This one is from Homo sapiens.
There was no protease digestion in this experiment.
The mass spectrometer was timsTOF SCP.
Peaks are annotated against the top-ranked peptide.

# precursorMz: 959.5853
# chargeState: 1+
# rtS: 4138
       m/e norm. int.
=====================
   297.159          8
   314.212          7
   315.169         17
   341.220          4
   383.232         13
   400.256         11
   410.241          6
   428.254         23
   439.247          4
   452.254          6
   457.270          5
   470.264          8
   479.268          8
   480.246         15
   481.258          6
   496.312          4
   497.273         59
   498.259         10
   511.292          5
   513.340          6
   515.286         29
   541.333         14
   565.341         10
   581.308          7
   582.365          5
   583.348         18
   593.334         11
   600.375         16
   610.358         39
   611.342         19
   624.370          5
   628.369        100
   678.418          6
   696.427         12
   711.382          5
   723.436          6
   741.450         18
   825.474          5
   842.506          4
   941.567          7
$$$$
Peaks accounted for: int. ISN-H2O = 297.159; b3 = 314.212; int. ISN = 315.169; int. NLI = 341.220; b4-H2O = 383.232; int. IISN = 428.254; b5-H2O = 497.273; b5-NH3 = 498.259; b5 = 515.286; y5-H2O = 541.333; a6 = 600.375; b6-H2O = 610.358; b6-NH3 = 611.342; b6 = 628.369; b7-H2O = 723.436; b7 = 741.450; b8-NH3 = 825.474; b8 = 842.506; precursor-H2O = 941.567
Peptide call: SIISNLITV
Confidence: 75%
Competing matches: VTVQSLLTV - 20%
Different peptides fit this precursor.